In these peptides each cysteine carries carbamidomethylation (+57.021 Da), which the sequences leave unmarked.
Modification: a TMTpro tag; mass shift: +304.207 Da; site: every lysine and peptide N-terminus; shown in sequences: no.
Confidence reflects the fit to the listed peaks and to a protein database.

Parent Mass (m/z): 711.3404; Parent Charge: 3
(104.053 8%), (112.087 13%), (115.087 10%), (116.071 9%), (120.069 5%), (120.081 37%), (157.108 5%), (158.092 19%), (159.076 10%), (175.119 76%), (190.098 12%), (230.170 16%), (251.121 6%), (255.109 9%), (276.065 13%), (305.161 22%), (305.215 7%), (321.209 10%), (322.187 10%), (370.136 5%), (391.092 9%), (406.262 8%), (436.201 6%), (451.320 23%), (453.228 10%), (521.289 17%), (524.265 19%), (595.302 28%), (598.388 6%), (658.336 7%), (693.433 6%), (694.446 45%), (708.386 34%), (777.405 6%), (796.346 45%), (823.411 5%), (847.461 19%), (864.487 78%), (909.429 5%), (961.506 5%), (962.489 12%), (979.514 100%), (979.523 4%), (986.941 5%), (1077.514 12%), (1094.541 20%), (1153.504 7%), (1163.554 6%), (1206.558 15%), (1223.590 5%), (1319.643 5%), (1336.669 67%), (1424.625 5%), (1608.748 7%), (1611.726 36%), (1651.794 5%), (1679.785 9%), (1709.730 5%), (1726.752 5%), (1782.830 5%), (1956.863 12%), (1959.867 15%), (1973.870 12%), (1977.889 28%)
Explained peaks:
175.119  y1 +R
322.187  y2 +F
453.228  y3 +M
524.265  y4 +A
595.302  y5 +A
708.386  y6 +L
864.487  y7 +R
979.514  y8 +D
1094.541  y9 +D
1223.590  y10 +E
1336.669  y11 +I
1611.726  y13 +CD
1726.752  y14 +D
406.262  b1 +T
521.289  b2 +D
796.346  b4 +CD
909.429  b5 +I
1153.504  b7 +ED
1424.625  b9 +DR
1608.748  b11 +LA
1679.785  b12 +A
157.108  y1-H2O
158.092  y1-NH3
305.161  y2-NH3
436.201  y3-NH3
847.461  y7-NH3
961.506  y8-H2O
962.489  y8-NH3
1077.514  y9-NH3
1206.558  y10-NH3
1319.643  y11-NH3
1709.730  y14-NH3
1651.794  a12
276.065  internal DC
391.092  internal DCD
104.053  M immonium
112.087  R-NH3 immonium
120.081  F immonium
305.215  tag ion
Proposed peptide: TDCDIEDDRLAAMFR
Certainty: firm, 99%
Runners-up: none
Calculated monoisotopic mass: 2130.9999 Da; Precursor mass error: -0.2 ppm; Share of listed intensity explained: 75%; Backbone bonds with an ion: 13 of 14; From protein: Acetyl-CoA carboxylase 1 (ACACA, Q13085); Taxon: Homo sapiens; Order not fixed by the main ion series: C3-D4

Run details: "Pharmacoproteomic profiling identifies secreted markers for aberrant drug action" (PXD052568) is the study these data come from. Species: Homo sapiens. The study profiled the effects of 46 drugs and 8 tool compounds with different levels of liver-injury concern on the secretome of HepaRG hepatocyte-like cells, using TMT-based proteomics. Intracellular thermal proteome profiling was used to link dysregulated mechanisms to extracellular markers. Sample conditions: strain: HepaRG. Digested with trypsin.